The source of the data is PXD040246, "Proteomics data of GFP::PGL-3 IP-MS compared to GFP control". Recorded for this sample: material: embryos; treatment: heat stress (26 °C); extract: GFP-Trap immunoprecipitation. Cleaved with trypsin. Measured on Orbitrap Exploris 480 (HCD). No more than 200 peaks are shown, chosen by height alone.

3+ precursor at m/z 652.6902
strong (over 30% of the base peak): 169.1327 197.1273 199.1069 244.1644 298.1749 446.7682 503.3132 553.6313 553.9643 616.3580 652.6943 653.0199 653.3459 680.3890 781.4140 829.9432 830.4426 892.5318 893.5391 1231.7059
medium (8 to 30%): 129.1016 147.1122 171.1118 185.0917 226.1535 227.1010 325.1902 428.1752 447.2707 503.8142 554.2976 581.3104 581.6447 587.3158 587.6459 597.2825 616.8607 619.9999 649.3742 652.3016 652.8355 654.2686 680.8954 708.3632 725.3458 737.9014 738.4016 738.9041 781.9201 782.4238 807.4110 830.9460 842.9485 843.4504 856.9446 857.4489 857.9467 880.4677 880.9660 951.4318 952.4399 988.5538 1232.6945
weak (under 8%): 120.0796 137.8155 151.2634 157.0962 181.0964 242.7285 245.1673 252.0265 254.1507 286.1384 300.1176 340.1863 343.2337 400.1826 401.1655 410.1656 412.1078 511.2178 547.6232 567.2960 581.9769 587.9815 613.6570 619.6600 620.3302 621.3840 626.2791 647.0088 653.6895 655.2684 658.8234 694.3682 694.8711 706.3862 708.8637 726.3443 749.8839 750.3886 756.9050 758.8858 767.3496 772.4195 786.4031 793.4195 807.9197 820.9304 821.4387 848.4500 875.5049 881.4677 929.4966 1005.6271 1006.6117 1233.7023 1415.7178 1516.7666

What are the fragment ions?
147.1122 y1+; 244.1644 y2+; 343.2337 y3+; 892.5318 y8+; 446.7682 y8++; 1005.6271 y9+; 503.3132 y9++; 1231.7059 y11+; 616.3580 y11++; 680.3890 y13++; 737.9014 y14++; 781.4140 y15++; 829.9432 y16++; 553.6313 y16+++; 880.4677 y17++; 587.3158 y17+++; 619.6600 y18+++; 197.1273 b2+; 298.1749 b3+; 597.2825 b6+; 725.3458 b8+; 951.4318 b10+; 694.8711 b14++; 807.4110 b16++; 856.9446 b17++; 129.1016 y1-H2O+; 226.1535 y2-H2O+; 875.5049 y8-NH3+; 772.4195 y15-H2O++; 820.9304 y16-H2O++; 821.4387 y16-NH3++; 848.4500 b17-NH3++; 169.1327 a2+; 647.0088 prec-NH3+++; 157.0962 int PS-CO; 171.1118 int PT-CO; 181.0964 int PT-H2O; 185.0917 int PS; 199.1069 int PT; 227.1010 int PE; 286.1384 int TPS; 300.1176 int PSN(+0.98); 340.1863 int PEI; 401.1655 int TPSN(+0.98); 428.1752 int PSN(+0.98)GA; 649.3742 int PARPQV; 245.1673 y2+ isotope; 447.2707 y8++ isotope; 503.8142 y9++ isotope; 553.9643 y16+++ isotope; 554.2976 y16+++ 2nd isotope; 587.6459 y17+++ isotope; 587.9815 y17+++ 2nd isotope; 616.8607 y11++ isotope; 619.9999 y18+++ isotope; 620.3302 y18+++ 2nd isotope; 680.8954 y13++ isotope; 726.3443 b8+ isotope; 738.4016 y14++ isotope; 738.9041 y14++ 2nd isotope; 781.9201 y15++ isotope; 782.4238 y15++ 2nd isotope; 807.9197 b16++ isotope; 830.4426 y16++ isotope; 830.9460 y16++ 2nd isotope; 857.4489 b17++ isotope; 857.9467 b17++ 2nd isotope; 880.9660 y17++ isotope; 881.4677 y17++ 2nd isotope; 893.5391 y8+ isotope; 952.4399 b10+ isotope

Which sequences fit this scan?
VPTPSN(+0.98)GAPEIPARPQVPK
How sure: very strong, 98%
Not ruled out: none in contention